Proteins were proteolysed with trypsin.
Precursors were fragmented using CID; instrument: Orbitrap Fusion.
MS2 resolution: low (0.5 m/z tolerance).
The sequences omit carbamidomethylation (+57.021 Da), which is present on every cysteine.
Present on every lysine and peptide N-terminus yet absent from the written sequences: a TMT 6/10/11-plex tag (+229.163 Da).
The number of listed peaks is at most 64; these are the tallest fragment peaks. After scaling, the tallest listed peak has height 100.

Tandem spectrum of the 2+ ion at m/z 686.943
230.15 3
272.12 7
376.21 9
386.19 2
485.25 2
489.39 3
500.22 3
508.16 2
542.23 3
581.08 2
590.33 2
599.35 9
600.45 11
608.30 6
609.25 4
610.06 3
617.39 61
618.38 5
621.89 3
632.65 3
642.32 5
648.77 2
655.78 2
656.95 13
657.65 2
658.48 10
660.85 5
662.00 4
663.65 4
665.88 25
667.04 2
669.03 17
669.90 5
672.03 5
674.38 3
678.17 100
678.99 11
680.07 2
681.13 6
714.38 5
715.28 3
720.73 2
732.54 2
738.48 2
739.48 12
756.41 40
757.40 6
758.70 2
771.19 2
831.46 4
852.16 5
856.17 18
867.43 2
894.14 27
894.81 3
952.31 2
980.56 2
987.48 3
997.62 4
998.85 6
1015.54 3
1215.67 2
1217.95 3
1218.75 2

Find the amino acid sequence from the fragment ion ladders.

Taking the precursor at m/z 686.943 with its charge of 2+, we get a neutral mass of 1371.871 Da.

y-ion series, C-terminus onward, starting at 19.018 (water plus a proton):
y1 376.21: +357.19 = K(+229.16)
y2 489.39: +113.18 = L/I
y3 617.39: +128.00 = Q
y4 732.54: +115.15 = D
y5 831.46: +98.92 = V
y6 987.48: +156.02 = R
From the last y ion to the whole peptide (MH+): 385.40 = R with the terminal +229.16

The b series goes from the N-terminus, and its starting value is a proton (1.007):
b1 386.19: +385.18 = R with the terminal +229.16
b2 542.23: +156.04 = R
b4 756.41: +214.18 = a gap that could be D + V, or L/I + T
b6 997.62: +241.21 = a gap that could be L/I + Q
Final b -> MH+ less water: 357.25 = K(+229.16)

The peptide assignment is RRVDQLK, for which the calculated mass is 1371.872 Da. Note that the steps do not separate L from I.

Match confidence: almost certain, 99%
Peak annotations:
- y1+, 376.21
- b1+, 386.19
- y2+, 489.39
- b2+, 542.23
- y3-H2O+, 599.35
- y3-NH3+, 600.45
- y3+, 617.39
- y3+ 13C, 618.38
- precursor-H2O++, 678.17
- y4-H2O+, 714.38
- y4+, 732.54
- b4-H2O+, 738.48
- b4-NH3+, 739.48
- b4+, 756.41
- b4+ 13C, 757.40
- y5+, 831.46
- b5-NH3+, 867.43
- b6-NH3+, 980.56
- y6+, 987.48
- b6+, 997.62